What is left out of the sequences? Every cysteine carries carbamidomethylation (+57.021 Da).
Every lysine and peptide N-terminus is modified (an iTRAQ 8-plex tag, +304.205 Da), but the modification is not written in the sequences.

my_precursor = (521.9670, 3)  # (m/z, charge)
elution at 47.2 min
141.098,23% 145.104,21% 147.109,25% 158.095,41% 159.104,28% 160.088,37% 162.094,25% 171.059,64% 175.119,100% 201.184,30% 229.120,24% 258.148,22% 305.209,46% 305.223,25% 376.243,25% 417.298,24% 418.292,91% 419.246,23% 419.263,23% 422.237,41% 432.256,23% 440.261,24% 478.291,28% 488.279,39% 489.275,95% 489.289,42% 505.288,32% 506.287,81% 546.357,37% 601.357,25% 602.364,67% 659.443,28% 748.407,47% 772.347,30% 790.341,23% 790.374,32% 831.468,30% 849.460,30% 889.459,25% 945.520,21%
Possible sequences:
- NSLETLLGSIGR - almost certain, 99%
Backbone bonds with an ion: 9 of 11
From protein: COMM domain-containing protein 3 (Commd3, Q63829)
Protein positions: 109-120
Precursor neutral mass: 1562.879 Da
Fragment assignments: 158.095 = y1-NH3, 175.119 = y1, 419.263 = b1, 432.256 = y4, 478.291 = a2, 488.279 = b2-H2O, 489.275 = y5, 506.287 = b2, 601.357 = b3-H2O, 602.364 = y6, 748.407 = b4, 849.460 = b5, 945.520 = y9

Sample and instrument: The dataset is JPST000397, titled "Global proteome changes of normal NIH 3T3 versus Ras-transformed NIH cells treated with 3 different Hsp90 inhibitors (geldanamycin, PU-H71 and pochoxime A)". The material is from Mus musculus. Recorded for this sample: material: cultured fibroblast cells; time: 24 h treatment; medium: DMEM with 10% fetal bovine serum; mixed in run: normal NIH-3T3 and Ras-transformed NIH-3T3 cells treated with vehicle (DMSO), geldanamycin, PU-H71 or pochoxime A. For digestion, trypsin was used. The instrument in this experiment was TripleTOF 5600.